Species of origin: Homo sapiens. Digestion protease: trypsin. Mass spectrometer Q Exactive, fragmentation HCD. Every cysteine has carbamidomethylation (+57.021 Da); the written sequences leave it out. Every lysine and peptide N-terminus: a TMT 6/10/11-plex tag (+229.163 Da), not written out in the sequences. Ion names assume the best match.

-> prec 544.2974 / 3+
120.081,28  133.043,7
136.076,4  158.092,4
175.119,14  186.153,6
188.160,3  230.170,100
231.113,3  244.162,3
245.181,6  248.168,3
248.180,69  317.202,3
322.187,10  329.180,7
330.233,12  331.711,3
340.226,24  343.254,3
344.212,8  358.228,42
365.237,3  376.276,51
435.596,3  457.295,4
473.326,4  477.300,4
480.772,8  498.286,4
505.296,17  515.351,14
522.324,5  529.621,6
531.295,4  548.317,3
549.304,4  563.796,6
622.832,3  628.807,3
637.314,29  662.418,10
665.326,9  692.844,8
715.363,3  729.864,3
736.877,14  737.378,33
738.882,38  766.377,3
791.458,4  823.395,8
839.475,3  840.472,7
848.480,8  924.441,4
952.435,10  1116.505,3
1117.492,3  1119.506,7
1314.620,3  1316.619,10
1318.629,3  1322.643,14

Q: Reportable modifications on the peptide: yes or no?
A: Negative.

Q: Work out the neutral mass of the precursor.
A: The calculation (m/z − 1.00728) × 3 returns 1629.870 Da.

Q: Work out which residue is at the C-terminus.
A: Lysine, symbol K.

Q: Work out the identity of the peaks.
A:
  376.276 y1 +K
  340.226 y3²⁺ +FR
  563.796 y7²⁺
  358.228 b1 +Q
  505.296 b2 +F
  665.326 b3 +C
  766.377 b4 +T
  823.395 b5 +G
  952.435 b6 +E
  515.351 y2-NH3
  662.418 y3-NH3
  331.711 y3-NH3²⁺
  791.458 y4-NH3
  848.480 y5-NH3
  330.233 a1
  477.300 a2
  924.441 a6
  120.081 immonium F
  133.043 immonium C(cam)
  230.170 tag ion

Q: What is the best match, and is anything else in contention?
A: QFCTGEFRK - high, 99%

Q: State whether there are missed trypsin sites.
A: Missed cleavages: 1; C-terminal to R8.

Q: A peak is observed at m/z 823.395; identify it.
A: The signal at m/z 823.395 corresponds to b5, namely the first 5 residues (QFCTG), charge 1+.

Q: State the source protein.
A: Peptidyl-prolyl cis-trans isomerase H (PPIH, O43447), residues 45 to 53.